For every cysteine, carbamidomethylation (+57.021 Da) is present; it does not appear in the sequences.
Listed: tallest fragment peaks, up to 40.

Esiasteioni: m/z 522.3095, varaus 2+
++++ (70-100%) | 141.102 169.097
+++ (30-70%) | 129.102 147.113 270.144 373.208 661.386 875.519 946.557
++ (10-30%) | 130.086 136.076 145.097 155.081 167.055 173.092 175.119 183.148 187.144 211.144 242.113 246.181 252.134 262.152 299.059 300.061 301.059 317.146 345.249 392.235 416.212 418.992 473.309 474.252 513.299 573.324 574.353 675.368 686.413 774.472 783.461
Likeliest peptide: PATLSTGAVVK [secure, 99%]
Modified residues: none
Formula: C46H82N12O15
Precursor mass error: +2.1 ppm
Explained intensity: 70%
Cleavages seen: 9 of 10
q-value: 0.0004
Neutral mass: 1042.604 Da
What each peak is: 129.102 = y1-H2O, 130.086 = y1-NH3, 141.102 = a2, 145.097 = internal-AT-CO, 147.113 = y1, 155.081 = internal-AT-H2O, 169.097 = b2, 173.092 = internal-AT, 246.181 = y2, 252.134 = b3-H2O, 270.144 = b3, 317.146 = internal-STGA, 345.249 = y3, 373.208 = internal-ATLS, 473.309 = y5, 513.299 = precursor-H2O++, 574.353 = y6, 661.386 = y7, 774.472 = y8, 875.519 = y9, 946.557 = y10

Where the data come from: The digesting enzyme was trypsin. Instrument = Q Exactive; fragmentation = HCD.